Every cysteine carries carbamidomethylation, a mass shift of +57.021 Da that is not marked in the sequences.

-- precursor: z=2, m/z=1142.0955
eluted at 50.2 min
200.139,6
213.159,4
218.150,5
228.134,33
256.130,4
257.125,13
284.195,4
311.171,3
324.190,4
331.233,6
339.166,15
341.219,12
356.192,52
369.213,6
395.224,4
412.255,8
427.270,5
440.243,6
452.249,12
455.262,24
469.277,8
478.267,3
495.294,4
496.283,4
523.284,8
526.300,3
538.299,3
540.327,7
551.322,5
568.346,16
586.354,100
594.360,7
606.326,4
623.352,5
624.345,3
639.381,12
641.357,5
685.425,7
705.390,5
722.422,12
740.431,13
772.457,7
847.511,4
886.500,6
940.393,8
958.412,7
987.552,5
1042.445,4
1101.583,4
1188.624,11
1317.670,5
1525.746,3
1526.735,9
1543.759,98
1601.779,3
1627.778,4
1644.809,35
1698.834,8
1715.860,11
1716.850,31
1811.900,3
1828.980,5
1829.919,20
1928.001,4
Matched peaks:
200.139 → a2
213.159 → int(VL)
218.150 → y2
228.134 → b2
256.130 → int(PSA)
257.125 → int(QQ)
284.195 → int(VLA)
331.233 → y3
339.166 → b3-NH3
341.219 → int(QVL)
356.192 → b3
369.213 → int(PSAL)
412.255 → int(QVLA)
455.262 → b4
469.277 → int(QQVL)
551.322 → b5-NH3
568.346 → b5
586.354 → y6
639.381 → b6
685.425 → y7
722.422 → b7-H2O
740.431 → b7
772.457 → y8
886.500 → y9
987.552 → y10
1101.583 → y11
1188.624 → y12
1317.670 → y13
1525.746 → y15-H2O
1526.735 → y15-NH3
1543.759 → y15
1627.778 → y16-NH3
1644.809 → y16
1698.834 → y17-NH3
1715.860 → y17
1811.900 → y18-NH3
1928.001 → y19
Peptide: VQQVLATPEESNTNSVPSALAK
Assignment confidence: very high
Mods: none; Elemental formula: C97H163N27O36; Calculated monoisotopic mass: 2282.1754 Da; Precursor error: +0.5 ppm; Explained intensity: 76%; From protein: Glutathione synthetase (SMACR_05364, A0A8S8ZJJ5); Organism: Sordaria macrospora

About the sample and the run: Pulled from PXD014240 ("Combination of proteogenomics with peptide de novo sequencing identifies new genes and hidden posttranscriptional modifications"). Taxon: Sordaria macrospora. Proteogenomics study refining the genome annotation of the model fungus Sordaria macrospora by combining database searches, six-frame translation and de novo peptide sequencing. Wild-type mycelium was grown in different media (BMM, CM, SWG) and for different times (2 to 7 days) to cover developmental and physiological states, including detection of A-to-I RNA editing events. Recorded for this sample: strain: R19027 (wild type); genotype: wild type; genome: PRJNA391581; material: mycelium; time: 7 days; medium: BMM liquid medium; method: trypsin digestion, pH 8. Proteolysis was carried out with trypsin.